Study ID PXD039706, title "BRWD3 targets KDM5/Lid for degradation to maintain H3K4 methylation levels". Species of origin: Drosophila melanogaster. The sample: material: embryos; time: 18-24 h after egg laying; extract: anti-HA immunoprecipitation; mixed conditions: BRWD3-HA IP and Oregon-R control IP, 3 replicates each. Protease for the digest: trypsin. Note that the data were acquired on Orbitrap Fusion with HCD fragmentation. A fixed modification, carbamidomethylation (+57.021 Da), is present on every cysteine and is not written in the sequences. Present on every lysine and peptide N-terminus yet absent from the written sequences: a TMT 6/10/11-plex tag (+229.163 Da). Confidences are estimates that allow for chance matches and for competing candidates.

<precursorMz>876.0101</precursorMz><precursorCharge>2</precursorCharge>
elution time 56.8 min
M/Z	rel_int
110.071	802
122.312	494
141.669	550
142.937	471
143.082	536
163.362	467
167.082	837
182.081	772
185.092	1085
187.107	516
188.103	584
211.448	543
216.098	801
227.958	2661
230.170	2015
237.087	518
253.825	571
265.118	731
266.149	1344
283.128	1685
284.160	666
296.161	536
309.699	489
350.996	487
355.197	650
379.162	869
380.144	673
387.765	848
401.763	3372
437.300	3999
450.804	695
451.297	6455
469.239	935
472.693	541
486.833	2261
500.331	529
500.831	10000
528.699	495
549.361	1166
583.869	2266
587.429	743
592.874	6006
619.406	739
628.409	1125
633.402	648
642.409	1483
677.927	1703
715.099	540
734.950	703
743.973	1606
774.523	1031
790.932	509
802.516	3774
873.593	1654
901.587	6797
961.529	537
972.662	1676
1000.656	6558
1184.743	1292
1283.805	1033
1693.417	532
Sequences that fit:
#1 KSQVVPSVANTY (confident, 99%)
Theoretical neutral mass: 1750.0031 Da
Mass error: +1.5 ppm
From protein: Terribly reduced optic lobes, isoform BD (trol, A0ACD4DAU3)
Peptide ends: one end was not made by the enzyme
Order not shown by the fragments: S2-Q3
Fragment annotation: 167.08 (internal-PS-H2O) | 182.08 (y(1)) | 185.09 (internal-PS) | 187.11 (internal-SV) | 188.10 (internal-SQ-CO) | 216.10 (internal-SQ) | 230.17 (cleaved tag) | 265.12 (y(2)-H2O) | 266.15 (internal-VPS-H2O) | 283.13 (y(2)) | 284.16 (internal-VPS) | 355.20 (internal-PSVA) | 379.16 (y(3)-H2O) | 380.14 (y(3)-NH3) | 469.24 (internal-PSVAN) | 549.36 (b(6)++) | 583.87 (b(7)-H2O++) | 587.43 (b(1)) | 592.87 (b(7)++) | 633.40 (b(8)-H2O++) | 642.41 (b(8)++) | 677.93 (b(9)++) | 734.95 (b(10)++) | 774.52 (a(3)) | 802.52 (b(3)) | 873.59 (a(4)) | 901.59 (b(4)) | 972.66 (a(5)) | 1000.66 (b(5)) | 1184.74 (b(7)) | 1283.81 (b(8))